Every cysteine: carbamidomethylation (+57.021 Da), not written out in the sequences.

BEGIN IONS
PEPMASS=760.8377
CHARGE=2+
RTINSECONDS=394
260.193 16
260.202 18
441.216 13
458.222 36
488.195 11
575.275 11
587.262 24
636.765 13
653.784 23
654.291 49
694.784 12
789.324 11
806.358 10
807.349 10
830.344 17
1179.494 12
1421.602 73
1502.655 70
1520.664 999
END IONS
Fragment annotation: 260.193 = y2+ | 806.358 = y7+ | 653.784 = y11++ | 1421.602 = y12+ | 458.222 = b4+ | 587.262 = b5+ | 830.344 = b7+ | 789.324 = y7-NH3+ | 1520.664 = p+
Peptide call: VDKDEQDNSDDLK (confidence 90%)
Modifications: none | Molecular formula: C60H97N17O29 | Calculated monoisotopic mass: 1519.6638 Da | Mass error: -1.9 ppm | Share of listed intensity explained: 85% | Backbone bonds with an ion: 7 of 12 | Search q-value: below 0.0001 | Source protein: Uncharacterized protein YGR237C (YGR237C, P50089) | Order not fixed by the main ion series: K3-D4, N8-D11, L12-K13

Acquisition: Species sampled: Saccharomyces cerevisiae. Vacuoles were isolated from wild-type and vps35 deletion Saccharomyces cerevisiae grown to stationary phase and analysed by label-free proteomics. The aim was to identify retromer cargoes that accumulate in vacuoles when the retromer subunit Vps35 is missing. Recorded for this sample: strain: BY4741; material: isolated vacuoles; genotype: vps35 deletion; time: stationary phase. Protein cleavage by trypsin. Analysis was carried out on timsTOF Pro.